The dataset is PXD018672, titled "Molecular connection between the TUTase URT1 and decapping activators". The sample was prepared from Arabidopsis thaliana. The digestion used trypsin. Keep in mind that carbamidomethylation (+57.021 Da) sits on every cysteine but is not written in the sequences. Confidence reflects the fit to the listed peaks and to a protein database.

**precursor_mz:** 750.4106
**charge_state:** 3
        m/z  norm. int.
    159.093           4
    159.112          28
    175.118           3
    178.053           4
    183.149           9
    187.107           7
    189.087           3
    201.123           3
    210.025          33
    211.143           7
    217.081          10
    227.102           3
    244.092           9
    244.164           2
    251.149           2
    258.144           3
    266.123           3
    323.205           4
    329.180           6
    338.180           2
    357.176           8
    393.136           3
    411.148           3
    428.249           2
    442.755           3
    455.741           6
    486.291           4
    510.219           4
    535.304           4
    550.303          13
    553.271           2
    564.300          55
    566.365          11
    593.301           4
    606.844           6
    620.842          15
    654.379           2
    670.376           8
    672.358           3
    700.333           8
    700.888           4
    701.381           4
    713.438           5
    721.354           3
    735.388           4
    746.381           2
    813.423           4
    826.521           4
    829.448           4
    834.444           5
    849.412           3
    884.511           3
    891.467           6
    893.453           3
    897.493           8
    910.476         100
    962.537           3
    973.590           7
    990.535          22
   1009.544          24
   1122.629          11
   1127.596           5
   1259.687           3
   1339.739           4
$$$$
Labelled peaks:
m/z 175.118: y1
m/z 338.180: y2
m/z 553.271: y4
m/z 700.333: y5
m/z 813.423: y6
m/z 910.476: y7
m/z 455.741: y7^2
m/z 1009.544: y8
m/z 1122.629: y9
m/z 1259.687: y10
m/z 897.493: y15^2
m/z 244.092: b3
m/z 357.176: b4
m/z 593.301: b6
m/z 721.354: b7
m/z 834.444: b8
m/z 891.467: b9
m/z 990.535: b10
m/z 1127.596: b11
m/z 564.300: b11^2
m/z 620.842: b12^2
m/z 1339.739: b13
m/z 670.376: b13^2
m/z 893.453: y7-17
m/z 329.180: a4
m/z 962.537: a10
m/z 183.149: PI-28 internal
m/z 211.143: PI internal
m/z 251.149: HI internal
m/z 266.123: HQ internal
Call: AGDLVHQIGVHIVPIFTNYR 99%
Modifications: none; Molecular formula: C104H161N29O27; Matched intensity: 63%; Bond coverage: 16 of 19